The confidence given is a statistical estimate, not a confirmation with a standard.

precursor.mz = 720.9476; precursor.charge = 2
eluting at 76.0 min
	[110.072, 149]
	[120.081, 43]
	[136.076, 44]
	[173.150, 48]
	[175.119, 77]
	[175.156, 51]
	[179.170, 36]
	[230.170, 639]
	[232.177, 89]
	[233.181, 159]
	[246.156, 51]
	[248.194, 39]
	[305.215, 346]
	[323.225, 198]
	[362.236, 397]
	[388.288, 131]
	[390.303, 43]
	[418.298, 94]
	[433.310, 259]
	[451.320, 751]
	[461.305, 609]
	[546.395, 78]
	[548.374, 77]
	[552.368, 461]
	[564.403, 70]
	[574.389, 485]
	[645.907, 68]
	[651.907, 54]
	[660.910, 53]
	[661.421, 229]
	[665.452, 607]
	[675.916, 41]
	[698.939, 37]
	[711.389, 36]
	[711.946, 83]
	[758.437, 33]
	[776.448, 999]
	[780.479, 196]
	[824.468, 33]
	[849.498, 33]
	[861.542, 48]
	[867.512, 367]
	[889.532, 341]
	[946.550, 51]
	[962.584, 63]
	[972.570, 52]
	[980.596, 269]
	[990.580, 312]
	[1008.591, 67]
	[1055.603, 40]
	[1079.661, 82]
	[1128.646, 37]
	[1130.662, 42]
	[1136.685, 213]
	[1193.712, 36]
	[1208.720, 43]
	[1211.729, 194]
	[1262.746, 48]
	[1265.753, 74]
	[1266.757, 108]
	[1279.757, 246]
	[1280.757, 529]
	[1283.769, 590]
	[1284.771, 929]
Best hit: [TMTpro]-GVLSDLTK[TMTpro]
Reliability: 0.99
Calculated monoisotopic mass: 1439.8845 Da; Precursor mass error: -2.7 ppm; Intensity explained: 56%; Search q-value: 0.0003; Protein match: Tetraspanin-14 (TSPAN14, Q8NG11); Precursor neutral mass: 1439.881 Da; Residues the ladder does not order: none
Peaks accounted for:
305.215,cleaved tag
362.236,b1
433.310,a2
451.320,y1
461.305,b2
546.395,a3
552.368,y2
574.389,b3
661.421,b4
665.452,y3
711.946,precursor-H2O++
758.437,b5-H2O
776.448,b5
780.479,y4
849.498,y5-H2O
861.542,a6
867.512,y5
889.532,b6
962.584,y6-H2O
972.570,b7-H2O
980.596,y6
990.580,b7
1079.661,y7

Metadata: Experimental condition: organism: Homo sapiens; influenza A virus; strain: A549; material: cells; fraction: F14. For digestion, trypsin was used. The spectra were recorded with HCD fragmentation.